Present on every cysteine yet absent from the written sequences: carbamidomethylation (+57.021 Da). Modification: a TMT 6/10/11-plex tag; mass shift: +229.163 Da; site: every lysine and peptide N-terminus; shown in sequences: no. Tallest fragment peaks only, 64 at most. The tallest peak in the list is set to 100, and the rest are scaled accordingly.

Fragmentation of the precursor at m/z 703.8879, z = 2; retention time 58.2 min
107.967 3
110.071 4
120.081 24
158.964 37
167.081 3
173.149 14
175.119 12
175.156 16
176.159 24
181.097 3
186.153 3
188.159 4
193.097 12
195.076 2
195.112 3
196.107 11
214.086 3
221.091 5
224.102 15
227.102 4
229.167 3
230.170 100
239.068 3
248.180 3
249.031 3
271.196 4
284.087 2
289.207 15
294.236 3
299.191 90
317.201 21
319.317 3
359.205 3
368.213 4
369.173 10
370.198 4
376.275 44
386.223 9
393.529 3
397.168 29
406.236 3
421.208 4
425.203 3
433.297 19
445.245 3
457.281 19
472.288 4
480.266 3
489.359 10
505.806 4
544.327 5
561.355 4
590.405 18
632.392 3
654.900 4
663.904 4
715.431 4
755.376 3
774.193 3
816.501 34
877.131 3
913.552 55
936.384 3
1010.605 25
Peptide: S(+79.97)PPPETIK
Reliability: 50%
Lower-ranked matches: S(+79.97)PPPETLK (50%)
Mass alone cannot separate the I and L versions.
Ions assigned (first sequence):
230.17,whole tag
913.55,y6
376.28,y1
816.50,y5
397.17,b1
1010.61,y7
457.28,y6²⁺
590.41,y3
369.17,a1
489.36,y2
421.21,int. PPPE
505.81,y7²⁺
654.90,precursor-H3PO4²⁺
425.20,int. PPET

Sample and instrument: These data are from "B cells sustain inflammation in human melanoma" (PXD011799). Organism of origin: Homo sapiens. Proteins were digested with trypsin. Spectra from Orbitrap Fusion Lumos, fragmentation method HCD.